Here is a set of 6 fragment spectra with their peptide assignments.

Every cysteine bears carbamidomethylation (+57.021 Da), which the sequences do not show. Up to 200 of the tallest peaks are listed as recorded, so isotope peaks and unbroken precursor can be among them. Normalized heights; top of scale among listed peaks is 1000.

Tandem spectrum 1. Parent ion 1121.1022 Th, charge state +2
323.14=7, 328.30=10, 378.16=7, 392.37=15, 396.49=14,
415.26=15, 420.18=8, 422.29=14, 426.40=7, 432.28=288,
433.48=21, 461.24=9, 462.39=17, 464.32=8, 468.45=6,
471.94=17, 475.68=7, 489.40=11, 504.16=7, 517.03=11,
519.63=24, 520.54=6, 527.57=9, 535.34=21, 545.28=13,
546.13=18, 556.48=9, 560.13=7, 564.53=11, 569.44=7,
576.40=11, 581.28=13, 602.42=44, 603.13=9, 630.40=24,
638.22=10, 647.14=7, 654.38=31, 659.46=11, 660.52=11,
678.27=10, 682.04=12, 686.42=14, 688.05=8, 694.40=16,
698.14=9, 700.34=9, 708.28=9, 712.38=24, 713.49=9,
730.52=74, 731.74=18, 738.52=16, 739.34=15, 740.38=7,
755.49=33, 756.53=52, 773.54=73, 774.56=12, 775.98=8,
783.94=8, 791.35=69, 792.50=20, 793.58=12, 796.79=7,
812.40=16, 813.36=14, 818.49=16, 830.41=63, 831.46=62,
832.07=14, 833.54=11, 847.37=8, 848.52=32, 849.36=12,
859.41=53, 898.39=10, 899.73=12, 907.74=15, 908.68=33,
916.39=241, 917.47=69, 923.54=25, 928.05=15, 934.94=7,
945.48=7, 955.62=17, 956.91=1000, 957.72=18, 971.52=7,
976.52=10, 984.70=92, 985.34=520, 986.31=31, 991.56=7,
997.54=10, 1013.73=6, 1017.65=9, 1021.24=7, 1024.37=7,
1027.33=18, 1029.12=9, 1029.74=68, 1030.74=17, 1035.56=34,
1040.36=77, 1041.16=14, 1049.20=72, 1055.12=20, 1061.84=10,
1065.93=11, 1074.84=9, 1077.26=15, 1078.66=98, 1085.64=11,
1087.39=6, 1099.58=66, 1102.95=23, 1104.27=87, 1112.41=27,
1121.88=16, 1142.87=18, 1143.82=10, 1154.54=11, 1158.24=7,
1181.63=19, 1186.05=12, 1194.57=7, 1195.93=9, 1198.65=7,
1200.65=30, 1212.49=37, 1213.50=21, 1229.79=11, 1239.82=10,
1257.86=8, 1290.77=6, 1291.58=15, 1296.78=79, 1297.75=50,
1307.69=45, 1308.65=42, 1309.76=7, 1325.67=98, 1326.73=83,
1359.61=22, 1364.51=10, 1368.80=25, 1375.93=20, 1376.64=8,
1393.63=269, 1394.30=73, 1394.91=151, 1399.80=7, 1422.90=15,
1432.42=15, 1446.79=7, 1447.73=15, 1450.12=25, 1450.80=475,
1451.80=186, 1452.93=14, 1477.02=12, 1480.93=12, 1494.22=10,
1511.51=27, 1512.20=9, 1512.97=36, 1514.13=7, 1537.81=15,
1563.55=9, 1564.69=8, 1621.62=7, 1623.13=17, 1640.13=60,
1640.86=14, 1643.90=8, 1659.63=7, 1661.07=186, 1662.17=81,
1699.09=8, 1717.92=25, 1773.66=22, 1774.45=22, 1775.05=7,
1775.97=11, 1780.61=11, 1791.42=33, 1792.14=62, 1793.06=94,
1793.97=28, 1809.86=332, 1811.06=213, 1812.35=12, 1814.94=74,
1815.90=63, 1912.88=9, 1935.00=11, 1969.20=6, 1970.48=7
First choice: GSQGPPGPIGPPGLIGEQGIPGPR(+6.02) (99%)
Source protein: Collagen alpha-3(VI) chain (Col6a3, E9PWQ3); Location: 2225-2248; Species: Mus musculus; Neutral mass: 2240.190 Da; Order taken from the database: G1-S2, P8-I9, P12-G13, G19-I20, P21-R24
Annotation: 432.28 = y4+ | 433.48 = y4+ isotope | 602.42 = y6+ | 712.38 = y7-H2O+ | 713.49 = y7-H2O+ isotope | 730.52 = y7+ | 791.35 = b9+ | 792.50 = b9+ isotope | 830.41 = b10-H2O+ | 848.52 = b10+ | 849.36 = b10+ isotope | 859.41 = y8+ | 916.39 = y9+ | 956.91 = y20++ | 985.34 = y21++ | 1029.74 = y10+ | 1030.74 = y10+ isotope | 1049.20 = y22++ | 1099.58 = b13+ | 1212.49 = b14+ | 1213.50 = b14+ isotope | 1296.78 = y13+ | 1307.69 = b15-H2O+ | 1325.67 = b15+ | 1326.73 = b15+ isotope | 1393.63 = y14+ | 1450.80 = y15+ | 1451.80 = y15+ isotope | 1661.07 = y17+ | 1662.17 = y17+ isotope | 1717.92 = y18+ | 1793.06 = b20-NH3+ | 1793.97 = b20-NH3+ isotope | 1809.86 = b20+ | 1811.06 = b20+ isotope | 1814.94 = y19+ | 1815.90 = y19+ isotope

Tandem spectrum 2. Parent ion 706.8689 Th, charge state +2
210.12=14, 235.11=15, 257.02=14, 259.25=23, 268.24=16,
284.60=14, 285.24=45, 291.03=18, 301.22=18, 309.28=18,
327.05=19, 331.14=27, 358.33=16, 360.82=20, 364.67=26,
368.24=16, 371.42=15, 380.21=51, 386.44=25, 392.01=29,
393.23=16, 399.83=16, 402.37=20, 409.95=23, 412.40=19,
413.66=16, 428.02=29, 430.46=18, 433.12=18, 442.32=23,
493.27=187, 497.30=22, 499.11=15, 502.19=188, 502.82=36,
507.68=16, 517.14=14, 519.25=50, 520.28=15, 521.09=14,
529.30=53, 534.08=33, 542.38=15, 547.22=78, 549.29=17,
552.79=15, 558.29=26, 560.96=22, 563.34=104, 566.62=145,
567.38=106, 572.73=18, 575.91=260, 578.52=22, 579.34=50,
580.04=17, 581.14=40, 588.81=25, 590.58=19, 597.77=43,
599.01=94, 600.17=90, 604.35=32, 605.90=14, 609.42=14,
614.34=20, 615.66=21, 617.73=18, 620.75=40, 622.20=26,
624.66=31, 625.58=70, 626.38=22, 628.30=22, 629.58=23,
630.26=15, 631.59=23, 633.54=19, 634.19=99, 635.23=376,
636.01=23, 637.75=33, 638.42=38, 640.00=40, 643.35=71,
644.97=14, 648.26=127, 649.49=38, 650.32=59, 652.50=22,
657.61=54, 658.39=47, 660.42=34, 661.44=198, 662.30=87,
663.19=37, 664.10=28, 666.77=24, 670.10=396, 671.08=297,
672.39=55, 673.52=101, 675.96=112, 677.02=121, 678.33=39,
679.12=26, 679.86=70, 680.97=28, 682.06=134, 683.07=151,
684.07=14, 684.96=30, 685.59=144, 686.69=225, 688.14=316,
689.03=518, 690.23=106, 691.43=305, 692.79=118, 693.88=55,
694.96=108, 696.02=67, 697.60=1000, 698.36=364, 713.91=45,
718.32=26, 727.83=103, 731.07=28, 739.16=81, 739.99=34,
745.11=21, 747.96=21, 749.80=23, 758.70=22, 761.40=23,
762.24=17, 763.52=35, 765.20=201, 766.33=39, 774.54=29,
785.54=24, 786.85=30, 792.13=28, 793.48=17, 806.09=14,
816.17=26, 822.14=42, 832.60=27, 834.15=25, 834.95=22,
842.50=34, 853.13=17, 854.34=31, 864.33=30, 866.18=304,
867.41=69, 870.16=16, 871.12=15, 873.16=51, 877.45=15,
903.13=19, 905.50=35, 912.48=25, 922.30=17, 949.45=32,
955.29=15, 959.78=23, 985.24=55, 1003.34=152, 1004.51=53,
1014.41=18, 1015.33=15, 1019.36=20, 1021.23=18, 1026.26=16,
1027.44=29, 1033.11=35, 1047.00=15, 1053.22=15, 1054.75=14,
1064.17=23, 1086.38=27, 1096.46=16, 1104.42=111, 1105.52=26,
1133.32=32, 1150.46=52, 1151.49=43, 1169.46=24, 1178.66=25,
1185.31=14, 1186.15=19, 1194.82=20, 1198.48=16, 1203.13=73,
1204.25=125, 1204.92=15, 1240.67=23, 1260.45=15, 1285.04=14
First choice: VYFHTDAAQAVGK(+6.02) (99%)
Source protein: Cysteine desulfurase (Nfs1, Q9Z1J3); Location: 229-241; Species: Mus musculus; Neutral mass: 1411.723 Da; Order taken from the database: V1-Y2, A8-Q9, V11-K13
Annotation: 380.21 = y4+ | 392.01 = b3-H2O+ | 409.95 = b3+ | 493.27 = y10-H2O++ | 502.19 = y10++ | 547.22 = b4+ | 575.91 = y11++ | 648.26 = b5+ | 650.32 = y7+ | 697.60 = precursor-H2O++ | 745.11 = b6-H2O+ | 765.20 = y8+ | 766.33 = y8+ isotope | 816.17 = b7-H2O+ | 834.15 = b7+ | 866.18 = y9+ | 1003.34 = y10+ | 1004.51 = y10+ isotope | 1086.38 = b10-H2O+ | 1104.42 = b10+ | 1105.52 = b10+ isotope | 1150.46 = y11+ | 1151.49 = y11+ isotope

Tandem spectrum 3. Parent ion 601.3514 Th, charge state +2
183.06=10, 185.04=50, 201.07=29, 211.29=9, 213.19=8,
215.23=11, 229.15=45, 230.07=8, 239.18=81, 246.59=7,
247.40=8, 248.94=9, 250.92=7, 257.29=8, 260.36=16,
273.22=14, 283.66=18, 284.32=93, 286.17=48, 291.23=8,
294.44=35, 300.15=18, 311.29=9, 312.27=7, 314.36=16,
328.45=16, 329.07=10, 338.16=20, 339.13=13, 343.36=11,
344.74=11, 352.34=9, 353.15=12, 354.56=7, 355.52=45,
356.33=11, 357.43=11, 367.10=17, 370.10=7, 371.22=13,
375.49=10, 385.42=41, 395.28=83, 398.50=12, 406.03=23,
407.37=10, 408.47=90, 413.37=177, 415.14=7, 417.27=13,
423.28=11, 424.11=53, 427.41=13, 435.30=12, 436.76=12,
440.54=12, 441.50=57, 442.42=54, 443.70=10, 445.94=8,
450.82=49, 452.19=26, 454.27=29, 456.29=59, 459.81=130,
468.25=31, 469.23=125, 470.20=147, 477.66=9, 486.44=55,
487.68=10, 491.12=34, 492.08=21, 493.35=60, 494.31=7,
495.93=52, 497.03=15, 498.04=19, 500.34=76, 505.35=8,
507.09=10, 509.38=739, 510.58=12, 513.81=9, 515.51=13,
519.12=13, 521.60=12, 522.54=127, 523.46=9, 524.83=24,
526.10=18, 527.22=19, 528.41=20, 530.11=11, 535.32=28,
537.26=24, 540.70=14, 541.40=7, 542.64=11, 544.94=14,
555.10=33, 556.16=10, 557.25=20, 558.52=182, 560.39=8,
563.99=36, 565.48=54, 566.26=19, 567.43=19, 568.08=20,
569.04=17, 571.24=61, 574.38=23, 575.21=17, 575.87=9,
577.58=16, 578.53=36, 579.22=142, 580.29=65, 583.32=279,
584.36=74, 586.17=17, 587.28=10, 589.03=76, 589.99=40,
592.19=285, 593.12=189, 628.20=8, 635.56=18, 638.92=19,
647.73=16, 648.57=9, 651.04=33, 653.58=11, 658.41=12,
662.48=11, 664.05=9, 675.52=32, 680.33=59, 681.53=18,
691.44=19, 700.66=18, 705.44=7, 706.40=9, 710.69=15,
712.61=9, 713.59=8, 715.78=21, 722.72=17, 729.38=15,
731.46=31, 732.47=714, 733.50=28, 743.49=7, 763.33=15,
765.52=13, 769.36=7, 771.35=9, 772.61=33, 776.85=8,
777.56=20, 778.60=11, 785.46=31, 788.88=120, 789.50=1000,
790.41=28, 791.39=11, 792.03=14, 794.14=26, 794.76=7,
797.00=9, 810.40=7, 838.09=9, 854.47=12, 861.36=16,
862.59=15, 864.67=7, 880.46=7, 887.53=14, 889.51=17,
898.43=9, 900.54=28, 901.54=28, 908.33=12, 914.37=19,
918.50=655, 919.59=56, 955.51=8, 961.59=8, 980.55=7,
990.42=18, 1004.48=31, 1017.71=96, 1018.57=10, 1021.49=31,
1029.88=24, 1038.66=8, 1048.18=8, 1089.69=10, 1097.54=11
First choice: ALVEGPLNNLR(+6.02) (99%)
Source protein: Regulator of nonsense transcripts 1 (Upf1, Q9EPU0); Location: 903-913; Species: Mus musculus; Neutral mass: 1200.688 Da; Order taken from the database: A1-L2, P6-L7, L10-R11
Annotation: 284.32 = b3+ | 294.44 = y2+ | 385.42 = a4+ | 395.28 = b4-H2O+ or y7++ | 408.47 = y3+ | 413.37 = b4+ | 459.81 = y8++ | 470.20 = b5+ | 509.38 = y9++ | 522.54 = y4+ | 523.46 = y4+ isotope | 732.47 = y6+ | 733.50 = y6+ isotope | 772.61 = y7-NH3+ | 789.50 = y7+ | 790.41 = y7+ isotope | 900.54 = y8-H2O+ | 918.50 = y8+ | 919.59 = y8+ isotope | 1017.71 = y9+ | 1018.57 = y9+ isotope

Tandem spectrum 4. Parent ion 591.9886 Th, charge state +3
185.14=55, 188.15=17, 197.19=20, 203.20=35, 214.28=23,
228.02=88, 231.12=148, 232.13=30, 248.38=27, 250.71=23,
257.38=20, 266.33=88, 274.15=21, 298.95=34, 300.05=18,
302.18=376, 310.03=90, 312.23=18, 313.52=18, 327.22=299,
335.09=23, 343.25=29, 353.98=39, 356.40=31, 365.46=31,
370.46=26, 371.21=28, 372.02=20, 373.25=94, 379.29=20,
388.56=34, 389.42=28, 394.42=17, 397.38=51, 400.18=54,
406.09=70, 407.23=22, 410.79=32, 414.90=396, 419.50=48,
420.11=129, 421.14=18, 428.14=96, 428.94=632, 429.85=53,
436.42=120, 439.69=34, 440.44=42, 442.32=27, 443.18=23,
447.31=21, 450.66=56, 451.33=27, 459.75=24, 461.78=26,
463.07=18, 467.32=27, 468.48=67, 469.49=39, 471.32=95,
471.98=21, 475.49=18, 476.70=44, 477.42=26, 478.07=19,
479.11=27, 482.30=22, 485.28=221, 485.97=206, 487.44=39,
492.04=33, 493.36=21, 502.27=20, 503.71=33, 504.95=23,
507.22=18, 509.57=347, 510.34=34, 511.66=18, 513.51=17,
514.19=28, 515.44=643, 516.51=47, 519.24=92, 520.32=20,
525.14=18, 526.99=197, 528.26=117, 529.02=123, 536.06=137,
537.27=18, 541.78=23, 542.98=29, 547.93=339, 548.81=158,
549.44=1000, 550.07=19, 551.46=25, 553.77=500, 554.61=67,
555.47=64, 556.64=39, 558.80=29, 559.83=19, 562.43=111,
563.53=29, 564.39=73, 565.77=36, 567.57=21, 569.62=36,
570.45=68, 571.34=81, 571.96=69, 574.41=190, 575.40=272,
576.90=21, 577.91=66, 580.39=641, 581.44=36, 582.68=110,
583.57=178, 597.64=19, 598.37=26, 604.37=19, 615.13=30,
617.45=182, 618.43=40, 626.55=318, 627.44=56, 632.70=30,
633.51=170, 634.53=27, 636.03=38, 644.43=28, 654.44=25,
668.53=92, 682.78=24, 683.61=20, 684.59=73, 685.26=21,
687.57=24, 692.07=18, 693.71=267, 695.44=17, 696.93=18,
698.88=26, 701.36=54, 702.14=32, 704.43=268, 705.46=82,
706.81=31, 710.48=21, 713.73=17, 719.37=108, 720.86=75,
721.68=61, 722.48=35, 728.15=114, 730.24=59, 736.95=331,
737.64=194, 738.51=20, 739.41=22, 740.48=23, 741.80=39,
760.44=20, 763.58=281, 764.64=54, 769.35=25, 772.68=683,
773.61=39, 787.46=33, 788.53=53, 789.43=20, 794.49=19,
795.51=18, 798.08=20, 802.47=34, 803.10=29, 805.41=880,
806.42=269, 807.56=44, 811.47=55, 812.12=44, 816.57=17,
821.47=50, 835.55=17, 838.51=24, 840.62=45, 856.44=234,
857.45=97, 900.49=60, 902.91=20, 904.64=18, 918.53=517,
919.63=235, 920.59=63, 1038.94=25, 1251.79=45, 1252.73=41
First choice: DDASK(+6.02)PVHLTAFLGYK(+6.02) (99%)
Source protein: Large ribosomal subunit protein uL3 (Rpl3, P27659); Location: 35-50; Species: Mus musculus; Neutral mass: 1772.944 Da; Order taken from the database: P6-V7, F12-L13, G14-K16
Annotation: 231.12 = b2+ | 274.15 = a3+ | 302.18 = b3+ | 373.25 = y3+ | 428.94 = b8++ | 485.28 = b9++ | 515.44 = y14+++ | 526.99 = b10-H2O++ | 528.26 = y9++ | 536.06 = b10++ | 553.77 = y15+++ | 562.43 = b11-H2O++ | 571.34 = b11++ | 617.45 = y11-H2O++ | 626.55 = y11++ | 633.51 = y5+ | 634.53 = y5+ isotope | 693.71 = y12++ | 704.43 = y6+ | 705.46 = y6+ isotope | 719.37 = b7+ | 728.15 = y13-H2O++ | 736.95 = y13++ | 763.58 = y14-H2O++ | 772.68 = y14++ | 787.46 = y7-H2O+ | 805.41 = y7+ | 806.42 = y7+ isotope | 856.44 = b8+ | 857.45 = b8+ isotope | 918.53 = y8+ | 919.63 = y8+ isotope | 1251.79 = y11+ | 1252.73 = y11+ isotope

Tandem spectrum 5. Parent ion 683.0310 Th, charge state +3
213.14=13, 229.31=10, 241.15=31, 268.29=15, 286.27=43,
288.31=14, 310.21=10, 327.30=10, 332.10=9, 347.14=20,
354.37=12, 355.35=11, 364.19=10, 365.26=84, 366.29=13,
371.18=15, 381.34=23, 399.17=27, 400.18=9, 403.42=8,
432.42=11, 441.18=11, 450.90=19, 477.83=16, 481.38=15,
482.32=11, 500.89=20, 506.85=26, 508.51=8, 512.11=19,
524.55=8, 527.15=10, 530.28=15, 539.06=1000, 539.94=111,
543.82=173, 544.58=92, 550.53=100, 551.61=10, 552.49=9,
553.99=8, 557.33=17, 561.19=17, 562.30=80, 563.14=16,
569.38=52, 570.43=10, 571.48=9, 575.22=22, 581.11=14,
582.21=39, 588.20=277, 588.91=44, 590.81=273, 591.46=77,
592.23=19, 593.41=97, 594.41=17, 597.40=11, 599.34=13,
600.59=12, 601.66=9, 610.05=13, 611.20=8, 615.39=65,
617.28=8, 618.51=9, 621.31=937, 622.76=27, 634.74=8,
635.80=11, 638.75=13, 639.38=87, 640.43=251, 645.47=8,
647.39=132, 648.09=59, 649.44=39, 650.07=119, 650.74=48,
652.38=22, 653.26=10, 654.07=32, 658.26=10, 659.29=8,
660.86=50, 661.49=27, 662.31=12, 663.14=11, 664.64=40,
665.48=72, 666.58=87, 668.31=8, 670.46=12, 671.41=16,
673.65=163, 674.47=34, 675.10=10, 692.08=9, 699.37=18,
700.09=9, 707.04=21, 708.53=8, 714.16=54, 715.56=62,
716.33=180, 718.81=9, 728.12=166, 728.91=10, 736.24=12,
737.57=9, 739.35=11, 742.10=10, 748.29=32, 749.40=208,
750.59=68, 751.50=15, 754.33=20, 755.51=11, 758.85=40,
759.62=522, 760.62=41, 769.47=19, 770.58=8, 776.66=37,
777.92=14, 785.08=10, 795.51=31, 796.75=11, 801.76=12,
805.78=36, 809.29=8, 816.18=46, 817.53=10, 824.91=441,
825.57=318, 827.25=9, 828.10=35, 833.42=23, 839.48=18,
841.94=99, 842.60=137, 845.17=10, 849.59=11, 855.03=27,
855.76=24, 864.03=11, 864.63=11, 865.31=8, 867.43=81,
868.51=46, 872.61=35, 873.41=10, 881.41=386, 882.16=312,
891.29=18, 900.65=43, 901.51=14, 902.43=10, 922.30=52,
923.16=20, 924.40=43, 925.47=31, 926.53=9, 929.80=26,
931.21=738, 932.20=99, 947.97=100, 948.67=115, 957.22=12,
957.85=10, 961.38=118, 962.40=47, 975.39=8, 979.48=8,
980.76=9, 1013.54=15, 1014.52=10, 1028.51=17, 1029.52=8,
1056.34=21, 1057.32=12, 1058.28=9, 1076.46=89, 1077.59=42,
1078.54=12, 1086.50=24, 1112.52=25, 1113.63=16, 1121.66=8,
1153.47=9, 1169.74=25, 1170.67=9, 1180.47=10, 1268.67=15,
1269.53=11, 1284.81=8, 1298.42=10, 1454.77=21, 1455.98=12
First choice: SVVLMSHLGR(+6.02)PDGVPMPDK(+6.02) (99%)
Source protein: Phosphoglycerate kinase 1 (Pgk1, P09411); Location: 57-75; Species: Mus musculus; Neutral mass: 2046.071 Da; Order taken from the database: S1-V2, P11-D12, G13-V14, P17-D18
Annotation: 286.27 = b3+ | 365.26 = y3+ | 366.29 = y3+ isotope | 381.34 = b4-H2O+ | 399.17 = b4+ | 400.18 = b4+ isotope | 543.82 = b10++ | 550.53 = y15+++ | 562.30 = y10++ | 575.22 = y5-H2O+ | 588.20 = y16+++ or b17-H2O+++ | 590.81 = y11++ | 593.41 = y5+ | 594.41 = y5+ isotope | 621.31 = y17+++ | 647.39 = y12++ | 650.07 = b12++ | 716.33 = y13++ | 728.12 = b14++ | 749.40 = y7+ | 750.59 = y7+ isotope | 759.62 = y14++ | 776.66 = b15++ | 824.91 = y15++ | 841.94 = b16++ | 867.43 = b8+ | 868.51 = b8+ isotope | 881.41 = y16++ | 924.40 = b9+ | 925.47 = b9+ isotope | 931.21 = y17++ | 947.97 = b18++ | 961.38 = y9+ | 962.40 = y9+ isotope | 1086.50 = b10+ | 1454.77 = b14+

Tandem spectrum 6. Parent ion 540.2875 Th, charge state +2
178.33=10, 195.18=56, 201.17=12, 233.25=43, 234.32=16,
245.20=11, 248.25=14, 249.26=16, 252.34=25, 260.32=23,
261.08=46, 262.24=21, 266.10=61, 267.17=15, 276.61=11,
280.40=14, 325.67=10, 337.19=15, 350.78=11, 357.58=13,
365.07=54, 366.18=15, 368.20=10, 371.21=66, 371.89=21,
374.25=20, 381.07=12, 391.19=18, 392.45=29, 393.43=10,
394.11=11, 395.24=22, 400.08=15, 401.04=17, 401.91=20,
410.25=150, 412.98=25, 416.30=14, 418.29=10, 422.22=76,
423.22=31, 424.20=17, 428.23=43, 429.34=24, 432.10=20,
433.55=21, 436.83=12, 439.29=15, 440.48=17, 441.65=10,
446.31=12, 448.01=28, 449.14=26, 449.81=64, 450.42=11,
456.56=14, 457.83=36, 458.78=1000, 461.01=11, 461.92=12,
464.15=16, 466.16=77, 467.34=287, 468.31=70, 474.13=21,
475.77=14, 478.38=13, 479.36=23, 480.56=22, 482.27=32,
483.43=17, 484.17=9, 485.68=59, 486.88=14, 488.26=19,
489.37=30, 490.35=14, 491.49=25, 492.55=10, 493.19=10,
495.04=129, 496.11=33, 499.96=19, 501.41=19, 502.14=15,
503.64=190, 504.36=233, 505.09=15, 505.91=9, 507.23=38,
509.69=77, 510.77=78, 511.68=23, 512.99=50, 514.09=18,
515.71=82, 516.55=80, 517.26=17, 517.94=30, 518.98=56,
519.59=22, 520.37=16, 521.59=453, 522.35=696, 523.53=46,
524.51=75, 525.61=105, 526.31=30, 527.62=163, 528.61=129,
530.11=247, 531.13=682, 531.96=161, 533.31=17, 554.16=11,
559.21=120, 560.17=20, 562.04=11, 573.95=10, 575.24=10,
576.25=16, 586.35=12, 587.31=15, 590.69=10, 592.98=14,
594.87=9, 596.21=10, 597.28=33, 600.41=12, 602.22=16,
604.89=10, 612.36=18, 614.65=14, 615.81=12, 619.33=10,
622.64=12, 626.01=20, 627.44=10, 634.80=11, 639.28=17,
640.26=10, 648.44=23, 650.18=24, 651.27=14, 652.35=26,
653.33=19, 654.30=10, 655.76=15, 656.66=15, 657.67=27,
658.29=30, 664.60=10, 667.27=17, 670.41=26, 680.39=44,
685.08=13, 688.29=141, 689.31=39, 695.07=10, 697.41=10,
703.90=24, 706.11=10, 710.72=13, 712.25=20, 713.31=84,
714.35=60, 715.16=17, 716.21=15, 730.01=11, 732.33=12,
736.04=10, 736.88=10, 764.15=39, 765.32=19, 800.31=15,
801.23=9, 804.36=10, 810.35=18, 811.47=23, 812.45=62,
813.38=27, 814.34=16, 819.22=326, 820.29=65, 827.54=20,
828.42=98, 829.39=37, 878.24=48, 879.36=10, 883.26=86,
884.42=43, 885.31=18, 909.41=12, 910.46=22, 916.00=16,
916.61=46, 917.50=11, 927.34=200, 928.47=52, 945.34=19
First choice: YPMEHGIVK(+6.02) (99%)
Source protein: Alpha-centractin (Actr1a, P61164); Location: 73-81; Species: Mus musculus; Neutral mass: 1078.560 Da; Order taken from the database: none
Annotation: 261.08 = b2+ | 365.07 = y3+ | 366.18 = y3+ isotope | 410.25 = y7++ | 422.22 = y4+ | 458.78 = y8++ | 531.13 = precursor-H2O++ | 559.21 = y5+ | 560.17 = y5+ isotope | 658.29 = b5+ | 688.29 = y6+ | 689.31 = y6+ isotope | 819.22 = y7+ | 820.29 = y7+ isotope | 828.42 = b7+ | 829.39 = b7+ isotope | 927.34 = b8+ | 928.47 = b8+ isotope

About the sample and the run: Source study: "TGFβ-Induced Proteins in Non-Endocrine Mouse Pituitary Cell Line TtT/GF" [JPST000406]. The sample was sourced from Mus musculus. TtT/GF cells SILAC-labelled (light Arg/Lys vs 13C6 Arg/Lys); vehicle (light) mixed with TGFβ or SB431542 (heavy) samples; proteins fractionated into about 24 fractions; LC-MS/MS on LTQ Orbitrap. Enzyme used for proteolysis: trypsin. Acquisition instrument: LTQ Orbitrap. Fragment masses are of low resolution, good to about 0.5 m/z.